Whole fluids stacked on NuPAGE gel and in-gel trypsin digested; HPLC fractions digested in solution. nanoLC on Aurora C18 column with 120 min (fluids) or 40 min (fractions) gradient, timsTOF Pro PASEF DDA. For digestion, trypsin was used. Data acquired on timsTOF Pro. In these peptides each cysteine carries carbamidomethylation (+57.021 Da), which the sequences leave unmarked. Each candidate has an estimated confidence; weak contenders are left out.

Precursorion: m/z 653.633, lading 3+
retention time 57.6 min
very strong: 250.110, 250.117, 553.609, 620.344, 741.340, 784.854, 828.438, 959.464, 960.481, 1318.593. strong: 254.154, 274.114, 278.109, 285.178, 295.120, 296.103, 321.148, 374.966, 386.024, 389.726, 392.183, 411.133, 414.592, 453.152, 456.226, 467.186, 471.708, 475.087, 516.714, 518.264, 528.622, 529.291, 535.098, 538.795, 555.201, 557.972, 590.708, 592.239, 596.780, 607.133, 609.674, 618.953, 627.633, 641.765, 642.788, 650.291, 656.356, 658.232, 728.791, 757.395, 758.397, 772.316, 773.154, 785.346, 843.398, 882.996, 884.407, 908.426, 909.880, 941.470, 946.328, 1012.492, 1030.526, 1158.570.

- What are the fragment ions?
  620.34 y5, 757.40 y6 +H, 828.44 y7 +A, 959.46 y8 +M, 1030.53 y9 +A, 1158.57 y10 +Q, 1318.59 y11 +C, 741.34 y12++ +Y, 784.85 y13++ +S, 278.11 b2 +NY, 941.47 y8-H2O, 1012.49 y9-H2O, 250.12 a2, 411.13 int SYC

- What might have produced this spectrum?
  NYLSYCQAMAHSCLIK
Reliability: 99%